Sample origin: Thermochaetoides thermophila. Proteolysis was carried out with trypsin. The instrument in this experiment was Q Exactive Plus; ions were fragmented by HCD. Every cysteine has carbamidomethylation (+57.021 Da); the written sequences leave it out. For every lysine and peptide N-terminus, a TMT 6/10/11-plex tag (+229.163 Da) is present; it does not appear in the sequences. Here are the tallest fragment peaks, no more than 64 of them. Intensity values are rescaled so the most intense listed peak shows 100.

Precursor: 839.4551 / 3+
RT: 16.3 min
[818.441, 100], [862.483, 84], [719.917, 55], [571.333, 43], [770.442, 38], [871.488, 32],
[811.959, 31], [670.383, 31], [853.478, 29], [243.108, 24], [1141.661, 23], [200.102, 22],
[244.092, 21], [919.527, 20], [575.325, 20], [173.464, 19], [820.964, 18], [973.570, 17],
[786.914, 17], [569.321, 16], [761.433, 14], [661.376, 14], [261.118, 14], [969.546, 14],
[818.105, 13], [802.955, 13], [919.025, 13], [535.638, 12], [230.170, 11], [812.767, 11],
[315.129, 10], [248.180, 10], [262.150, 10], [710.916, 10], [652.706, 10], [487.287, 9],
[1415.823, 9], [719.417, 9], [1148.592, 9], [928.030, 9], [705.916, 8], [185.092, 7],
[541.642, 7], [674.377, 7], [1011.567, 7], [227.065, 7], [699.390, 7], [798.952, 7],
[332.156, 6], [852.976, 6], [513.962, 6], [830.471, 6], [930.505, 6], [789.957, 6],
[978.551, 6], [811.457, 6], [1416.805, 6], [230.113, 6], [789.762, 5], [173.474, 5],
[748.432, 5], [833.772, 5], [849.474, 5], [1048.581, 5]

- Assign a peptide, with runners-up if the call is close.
  KEEQPAPTVTTTITTGAAQN, probability 99%

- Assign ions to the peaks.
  {"b12-18(2+)": 862.483, "b9(2+)": 719.917, "b6(2+)": 571.333, "b10(2+)": 770.442, "b12(2+)": 871.488, "b11-18(2+)": 811.959, "b8(2+)": 670.383, "y2-18": 243.108, "b6": 1141.661, "int. AQ": 200.102, "y2-17": 244.092, "b13-18(2+)+i": 919.527, "b11(2+)": 820.964, "b4": 973.570, "b10-18(2+)": 761.433, "b8-18(2+)": 661.376, "y2": 261.118, "b14-18(2+)": 969.546, "b13-18(2+)": 919.025, "intact tag": 230.170, "y3-17": 315.129, "b9-18(2+)": 710.916, "b4(2+)": 487.287, "b13(2+)": 928.030, "y3": 332.156, "b14(2+)": 978.551, "int. TGA": 230.113, "b16-18(2+)": 1048.581}

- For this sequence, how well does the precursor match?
  The mass error is -4.0 ppm, as the calculated m/z is 839.4585.